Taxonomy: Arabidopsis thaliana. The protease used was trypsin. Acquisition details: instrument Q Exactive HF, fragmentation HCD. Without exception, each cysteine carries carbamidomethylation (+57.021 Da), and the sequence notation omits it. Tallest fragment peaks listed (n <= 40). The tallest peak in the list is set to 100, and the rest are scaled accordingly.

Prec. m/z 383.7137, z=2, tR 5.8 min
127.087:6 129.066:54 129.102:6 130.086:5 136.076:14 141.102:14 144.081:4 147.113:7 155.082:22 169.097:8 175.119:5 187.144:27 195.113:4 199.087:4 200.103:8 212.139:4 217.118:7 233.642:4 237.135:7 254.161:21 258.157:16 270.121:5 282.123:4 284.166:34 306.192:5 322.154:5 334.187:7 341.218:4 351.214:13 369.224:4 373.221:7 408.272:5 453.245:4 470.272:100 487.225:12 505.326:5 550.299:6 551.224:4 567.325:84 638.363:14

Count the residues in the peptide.
8 amino acid residues.

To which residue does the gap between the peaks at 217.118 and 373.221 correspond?
Gap 156.103: arginine (R), residue mass 156.101.

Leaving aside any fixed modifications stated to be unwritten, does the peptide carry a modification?
No, none.

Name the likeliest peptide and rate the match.
GAAPPRPT
Match confidence: 99%
Alternatives: none

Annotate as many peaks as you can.
y4 at 470.272, y5 at 567.325, b2 at 129.066, y5^2+ at 284.166, int PR at 254.161, y6 at 638.363, int AP-CO at 141.102, int PPR at 351.214, b3 at 200.103, int AP at 169.097, y3 at 373.221, y2 at 217.118, y4-NH3 at 453.245, int PP at 195.113

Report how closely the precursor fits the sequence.
The theoretical value, m/z 383.7139, yields a relative error of -0.6 ppm.

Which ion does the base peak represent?
mz=470.272; ion=y4; description=the last 4 residues (PRPT), charge 1+

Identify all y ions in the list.
y2, y3, y4, y5 and y6.

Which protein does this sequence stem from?
non-specific serine/threonine protein kinase (AT9943_LOCUS10040, A0A7G2EM74), residues 54 to 61 (other genes whose proteins hold it: 1).